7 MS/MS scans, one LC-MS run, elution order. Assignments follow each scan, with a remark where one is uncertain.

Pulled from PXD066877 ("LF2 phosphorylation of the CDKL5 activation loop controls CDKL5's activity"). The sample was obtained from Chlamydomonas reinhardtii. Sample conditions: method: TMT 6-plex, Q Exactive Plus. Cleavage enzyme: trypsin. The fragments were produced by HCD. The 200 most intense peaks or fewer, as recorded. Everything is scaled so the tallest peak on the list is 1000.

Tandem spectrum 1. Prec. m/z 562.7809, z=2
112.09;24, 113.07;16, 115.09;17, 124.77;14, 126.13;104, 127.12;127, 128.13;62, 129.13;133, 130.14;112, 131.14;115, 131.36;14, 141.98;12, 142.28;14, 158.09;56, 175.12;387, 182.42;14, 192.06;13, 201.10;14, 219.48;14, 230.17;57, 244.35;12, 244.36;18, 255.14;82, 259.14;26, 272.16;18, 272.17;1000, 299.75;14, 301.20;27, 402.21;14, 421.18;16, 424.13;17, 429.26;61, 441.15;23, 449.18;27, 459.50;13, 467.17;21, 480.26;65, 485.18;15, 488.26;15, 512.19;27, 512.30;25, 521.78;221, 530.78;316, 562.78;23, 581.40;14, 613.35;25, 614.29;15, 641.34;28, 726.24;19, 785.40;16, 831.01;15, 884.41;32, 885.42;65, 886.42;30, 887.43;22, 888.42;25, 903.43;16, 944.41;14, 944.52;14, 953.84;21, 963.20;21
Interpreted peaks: -
Best hit: unidentified

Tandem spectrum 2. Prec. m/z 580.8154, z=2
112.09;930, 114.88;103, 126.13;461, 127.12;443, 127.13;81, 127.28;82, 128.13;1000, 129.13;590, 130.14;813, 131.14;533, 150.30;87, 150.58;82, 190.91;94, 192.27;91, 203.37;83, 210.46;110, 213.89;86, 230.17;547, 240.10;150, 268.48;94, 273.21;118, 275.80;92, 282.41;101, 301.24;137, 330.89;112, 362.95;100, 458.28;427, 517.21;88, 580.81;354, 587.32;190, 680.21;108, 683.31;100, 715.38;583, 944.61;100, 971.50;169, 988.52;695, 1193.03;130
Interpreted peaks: -
Best hit: not identified

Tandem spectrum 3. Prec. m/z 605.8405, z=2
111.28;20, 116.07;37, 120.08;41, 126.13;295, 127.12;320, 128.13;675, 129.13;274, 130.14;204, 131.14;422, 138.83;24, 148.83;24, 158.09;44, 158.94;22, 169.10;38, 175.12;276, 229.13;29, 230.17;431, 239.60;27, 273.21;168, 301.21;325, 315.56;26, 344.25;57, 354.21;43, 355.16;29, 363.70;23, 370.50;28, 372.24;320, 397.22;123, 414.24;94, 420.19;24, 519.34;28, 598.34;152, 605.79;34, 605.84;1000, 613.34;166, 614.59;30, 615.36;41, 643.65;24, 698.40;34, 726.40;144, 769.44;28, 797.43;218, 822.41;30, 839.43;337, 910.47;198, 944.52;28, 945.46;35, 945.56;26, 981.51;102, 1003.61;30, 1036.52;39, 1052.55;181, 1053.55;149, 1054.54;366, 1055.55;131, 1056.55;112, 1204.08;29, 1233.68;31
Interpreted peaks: y1 at 175.12; y4 at 414.24; y6 at 613.34; y8 at 839.43; y9 at 910.47; b1 at 301.21; b2 at 372.24; b4 at 598.34; b5 at 726.40; b6 at 797.43; y1-NH3 at 158.09; y2-NH3 at 229.13; y4-NH3 at 397.22; y8-NH3 at 822.41; a1 at 273.21; a2 at 344.25; a5 at 698.40; a6 at 769.44; parent^2 at 605.84; internal-AP at 169.10; internal-PEQ at 355.16; whole tag at 230.17; tag reporter at 126.13; tag reporter at 127.12; tag reporter at 128.13; tag reporter at 129.13; tag reporter at 130.14; tag reporter at 131.14
Best hit: [+229.1629]-AAPEQAPAAR - highly likely, 90%
Modifications: a TMT 6/10/11-plex tag on the N-terminus | Elemental formula: C49[13C]4H88N15[15N]O16 | Monoisotopic mass: 1209.6669 Da | Mass error: -0.4 ppm

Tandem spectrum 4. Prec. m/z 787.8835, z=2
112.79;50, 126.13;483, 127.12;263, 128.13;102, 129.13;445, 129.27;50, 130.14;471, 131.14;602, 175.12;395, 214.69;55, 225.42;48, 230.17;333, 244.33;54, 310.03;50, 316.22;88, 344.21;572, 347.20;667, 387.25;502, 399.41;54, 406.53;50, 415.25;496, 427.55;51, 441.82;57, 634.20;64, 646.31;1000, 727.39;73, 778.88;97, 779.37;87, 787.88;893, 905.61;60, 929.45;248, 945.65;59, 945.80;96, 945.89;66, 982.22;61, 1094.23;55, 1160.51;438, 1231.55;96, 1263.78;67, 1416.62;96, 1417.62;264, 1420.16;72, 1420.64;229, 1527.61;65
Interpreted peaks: y1 at 175.12; y3 at 347.20; y6 at 646.31; y12 at 1160.51; y13 at 1231.55; b1 at 344.21; b2 at 415.25; b6 at 727.39; b8 at 929.45; a1 at 316.22; a2 at 387.25; parent-H2O^2 at 778.88; parent-NH3^2 at 779.37; parent^2 at 787.88; whole tag at 230.17; tag reporter at 126.13; tag reporter at 127.12; tag reporter at 128.13; tag reporter at 129.13; tag reporter at 130.14; tag reporter at 131.14
Best hit: [+229.1629]-NAPGSASDSPDTAR - highly likely, 85%
Modifications: a TMT 6/10/11-plex tag on the N-terminus | Elemental formula: C60[13C]4H104N19[15N]O26 | Monoisotopic mass: 1573.7535 Da | Mass error: -0.7 ppm

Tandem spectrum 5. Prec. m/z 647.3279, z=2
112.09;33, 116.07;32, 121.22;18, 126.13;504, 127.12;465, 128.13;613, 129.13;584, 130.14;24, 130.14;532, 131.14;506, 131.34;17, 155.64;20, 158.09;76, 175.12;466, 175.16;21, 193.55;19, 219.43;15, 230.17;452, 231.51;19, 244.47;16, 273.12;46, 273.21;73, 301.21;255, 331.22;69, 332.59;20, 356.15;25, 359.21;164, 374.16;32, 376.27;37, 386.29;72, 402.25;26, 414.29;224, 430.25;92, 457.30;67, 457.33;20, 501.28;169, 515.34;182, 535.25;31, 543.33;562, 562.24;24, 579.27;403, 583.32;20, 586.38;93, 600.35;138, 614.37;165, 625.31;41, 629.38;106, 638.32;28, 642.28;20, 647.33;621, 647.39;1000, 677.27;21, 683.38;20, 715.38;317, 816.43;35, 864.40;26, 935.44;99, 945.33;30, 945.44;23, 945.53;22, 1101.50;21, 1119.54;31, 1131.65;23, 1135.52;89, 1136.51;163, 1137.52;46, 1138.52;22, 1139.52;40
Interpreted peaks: y1 at 175.12; y5 at 579.27; y8 at 864.40; y9 at 935.44; b1 at 359.21; b2 at 430.25; b3 at 501.28; b4 at 600.35; b5 at 715.38; b6 at 816.43; b9 at 1119.54; y1-NH3 at 158.09; y2-NH3 at 273.12; y3-NH3 at 374.16; y5-NH3 at 562.24; y6-NH3 at 677.27; a1 at 331.22; a2 at 402.25; parent-H2O^2 at 638.32; parent^2 at 647.33; imm(R-NH3) at 112.09; whole tag at 230.17; tag reporter at 126.13; tag reporter at 127.12; tag reporter at 128.13; tag reporter at 129.13; tag reporter at 130.14; tag reporter at 130.14; tag reporter at 131.14
Best hit: [+229.1629]-EAAVDTSTDR - highly likely, 95%
Modifications: a TMT 6/10/11-plex tag on the N-terminus | Elemental formula: C49[13C]4H89N14[15N]O22 | Monoisotopic mass: 1292.6411 Da | Mass error: +0.1 ppm

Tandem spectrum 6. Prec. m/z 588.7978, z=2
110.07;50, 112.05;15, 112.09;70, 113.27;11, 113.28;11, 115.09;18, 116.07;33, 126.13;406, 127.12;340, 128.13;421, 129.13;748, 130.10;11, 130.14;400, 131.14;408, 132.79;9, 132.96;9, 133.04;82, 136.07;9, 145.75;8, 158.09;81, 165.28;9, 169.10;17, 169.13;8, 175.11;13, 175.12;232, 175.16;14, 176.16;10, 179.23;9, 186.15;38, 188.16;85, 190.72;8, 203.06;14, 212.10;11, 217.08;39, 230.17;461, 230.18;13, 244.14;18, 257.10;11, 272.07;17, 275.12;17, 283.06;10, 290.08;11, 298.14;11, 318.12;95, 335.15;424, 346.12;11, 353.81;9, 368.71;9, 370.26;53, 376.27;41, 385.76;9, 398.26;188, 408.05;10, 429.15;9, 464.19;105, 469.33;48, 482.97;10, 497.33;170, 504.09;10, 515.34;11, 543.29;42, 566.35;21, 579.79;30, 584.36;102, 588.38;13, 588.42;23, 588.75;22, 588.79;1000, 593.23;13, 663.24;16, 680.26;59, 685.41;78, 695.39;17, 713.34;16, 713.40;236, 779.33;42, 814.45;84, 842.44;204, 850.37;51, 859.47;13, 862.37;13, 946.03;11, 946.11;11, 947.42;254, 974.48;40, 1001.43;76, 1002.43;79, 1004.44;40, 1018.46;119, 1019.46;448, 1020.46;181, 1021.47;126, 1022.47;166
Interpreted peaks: -
Best hit: no confident match

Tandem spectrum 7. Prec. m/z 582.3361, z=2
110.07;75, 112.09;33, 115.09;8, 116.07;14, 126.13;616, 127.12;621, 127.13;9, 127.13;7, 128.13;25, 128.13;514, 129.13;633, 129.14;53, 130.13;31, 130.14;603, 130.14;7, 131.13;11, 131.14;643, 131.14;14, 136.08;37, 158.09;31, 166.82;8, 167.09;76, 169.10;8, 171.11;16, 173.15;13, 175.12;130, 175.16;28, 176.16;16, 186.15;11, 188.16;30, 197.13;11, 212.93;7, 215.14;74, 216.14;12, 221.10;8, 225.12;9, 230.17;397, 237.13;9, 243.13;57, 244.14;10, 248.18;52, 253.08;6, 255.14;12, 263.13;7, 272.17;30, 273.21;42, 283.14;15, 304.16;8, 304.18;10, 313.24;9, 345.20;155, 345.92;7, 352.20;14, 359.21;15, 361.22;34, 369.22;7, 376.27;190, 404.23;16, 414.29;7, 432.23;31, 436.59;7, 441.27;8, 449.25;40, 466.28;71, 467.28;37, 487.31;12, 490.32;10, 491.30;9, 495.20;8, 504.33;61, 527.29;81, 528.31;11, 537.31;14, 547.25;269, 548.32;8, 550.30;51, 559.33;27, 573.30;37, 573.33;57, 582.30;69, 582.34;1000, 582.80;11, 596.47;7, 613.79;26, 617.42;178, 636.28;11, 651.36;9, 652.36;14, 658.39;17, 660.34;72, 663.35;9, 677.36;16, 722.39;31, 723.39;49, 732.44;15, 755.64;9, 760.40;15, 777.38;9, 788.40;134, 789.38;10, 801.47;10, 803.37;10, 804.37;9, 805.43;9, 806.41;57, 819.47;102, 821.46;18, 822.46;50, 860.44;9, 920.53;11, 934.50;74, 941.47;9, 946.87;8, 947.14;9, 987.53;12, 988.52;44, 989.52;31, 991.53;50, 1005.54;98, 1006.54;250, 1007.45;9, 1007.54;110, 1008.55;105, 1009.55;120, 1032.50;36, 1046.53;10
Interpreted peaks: y1 at 376.27; y2 at 491.30; y3 at 548.32; y5 at 732.44; y6 at 819.47; b1 at 345.20; b2 at 432.23; b6 at 788.40; y6-H2O at 801.47; a2 at 404.23; a6 at 760.40; parent-H2O^2 at 573.33; parent^2 at 582.34; whole tag at 230.17; tag reporter at 126.13; tag reporter at 127.12; tag reporter at 127.13; tag reporter at 127.13; tag reporter at 128.13; tag reporter at 128.13; tag reporter at 129.13; tag reporter at 129.14; tag reporter at 130.13; tag reporter at 130.14; tag reporter at 130.14; tag reporter at 131.13; tag reporter at 131.14; tag reporter at 131.14
Best hit: [+229.1629]-DSLAGDK[+229.1629] - about even, 55%